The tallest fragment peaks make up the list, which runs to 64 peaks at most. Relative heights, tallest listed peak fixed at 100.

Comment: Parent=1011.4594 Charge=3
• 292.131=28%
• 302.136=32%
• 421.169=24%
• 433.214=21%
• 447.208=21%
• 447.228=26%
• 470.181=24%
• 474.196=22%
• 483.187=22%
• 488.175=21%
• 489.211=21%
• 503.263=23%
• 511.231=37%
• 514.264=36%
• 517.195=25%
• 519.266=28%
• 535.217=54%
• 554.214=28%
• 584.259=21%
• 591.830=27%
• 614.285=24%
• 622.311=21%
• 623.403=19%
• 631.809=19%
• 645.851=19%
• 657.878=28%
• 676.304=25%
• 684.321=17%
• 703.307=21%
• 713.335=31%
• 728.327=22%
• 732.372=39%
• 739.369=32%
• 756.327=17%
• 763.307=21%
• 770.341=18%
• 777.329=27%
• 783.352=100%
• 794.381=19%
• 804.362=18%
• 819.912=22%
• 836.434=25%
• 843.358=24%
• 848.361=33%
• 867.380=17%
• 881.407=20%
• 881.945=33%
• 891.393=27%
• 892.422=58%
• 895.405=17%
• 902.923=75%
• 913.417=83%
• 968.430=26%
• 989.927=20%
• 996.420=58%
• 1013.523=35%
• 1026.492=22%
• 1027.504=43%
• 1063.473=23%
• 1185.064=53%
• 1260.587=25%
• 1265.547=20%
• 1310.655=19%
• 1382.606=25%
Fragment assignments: y8 at 913.417, b5 at 535.217, b9-NH3(2+) at 511.231, EAT internal at 302.136, y6 at 713.335, a3 at 292.131, b17(2+) at 968.430, b5-H2O at 517.195, b12 at 1382.606, y11 at 1260.587, b4 at 421.169, ATC(cam)H internal at 470.181, y9 at 1026.492, b7 at 763.307, b10(2+) at 584.259, b13-H2O(2+) at 756.327, y8-H2O at 895.405
Peptide matches:
- GDFTNMPFKENTFDGAYAIEATC(cam)HAPK	very likely
Modified residues: carbamidomethylation on C23
Molecular formula: C134H194N34O43S2
Theoretical neutral mass: 3031.3480 Da
Error: +2.7 ppm
Bond coverage: 10 of 26
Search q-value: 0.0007
Measured neutral mass: 3031.356 Da

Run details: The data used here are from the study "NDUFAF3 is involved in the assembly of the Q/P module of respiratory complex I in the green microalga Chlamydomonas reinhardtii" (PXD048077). The sample was prepared from Chlamydomonas reinhardtii. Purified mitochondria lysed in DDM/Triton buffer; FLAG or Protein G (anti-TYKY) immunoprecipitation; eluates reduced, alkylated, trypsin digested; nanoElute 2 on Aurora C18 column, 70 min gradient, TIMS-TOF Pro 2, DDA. Sample conditions: material: purified mitochondria; extract: immunoprecipitation eluate. Enzyme: trypsin. Run on Q Exactive.